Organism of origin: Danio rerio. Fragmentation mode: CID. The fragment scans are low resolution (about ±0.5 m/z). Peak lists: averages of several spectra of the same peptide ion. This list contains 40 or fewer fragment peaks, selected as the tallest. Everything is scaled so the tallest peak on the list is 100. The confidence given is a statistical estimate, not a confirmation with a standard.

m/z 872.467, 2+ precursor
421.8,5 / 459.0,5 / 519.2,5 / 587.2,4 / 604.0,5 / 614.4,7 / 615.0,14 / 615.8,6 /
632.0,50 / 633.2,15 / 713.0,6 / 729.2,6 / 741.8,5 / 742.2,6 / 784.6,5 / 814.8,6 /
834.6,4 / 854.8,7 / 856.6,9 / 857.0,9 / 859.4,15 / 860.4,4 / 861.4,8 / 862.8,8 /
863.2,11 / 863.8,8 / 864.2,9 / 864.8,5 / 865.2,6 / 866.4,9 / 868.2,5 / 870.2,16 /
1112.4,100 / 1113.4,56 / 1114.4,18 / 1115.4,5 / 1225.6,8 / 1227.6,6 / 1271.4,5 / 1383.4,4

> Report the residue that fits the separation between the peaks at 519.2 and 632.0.
Difference 112.8, in line with leucine or isoleucine (L/I) (residue mass 113.1).

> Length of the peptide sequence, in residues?
Residues: 15.

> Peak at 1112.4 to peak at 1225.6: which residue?
The step is 113.2; leucine or isoleucine (L/I) has residue mass 113.1 and matches it.

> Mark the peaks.
859.4 = y7+, 1112.4 = y10+, 1225.6 = y11+, 814.8 = y14++, 519.2 = b4+, 632.0 = b5+, 729.2 = b6+, 615.0 = b5-NH3+, 868.2 = b8-NH3+, 863.2 = prec-H2O++, 860.4 = y7+ M+1, 1113.4 = y10+ M+1

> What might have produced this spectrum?
1. DFQQLPGVEQQLLTK (99%)

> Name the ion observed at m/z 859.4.
For m/z 859.4, the assignment is y7+: the last 7 residues (EQQLLTK), charge 1+.

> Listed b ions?
b4, b5 and b6.

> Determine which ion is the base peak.
m/z 1112.4 is labelled y10+, which refers to the last 10 residues (PGVEQQLLTK), charge 1+.

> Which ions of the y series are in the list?
y7, y10, y11 and y14.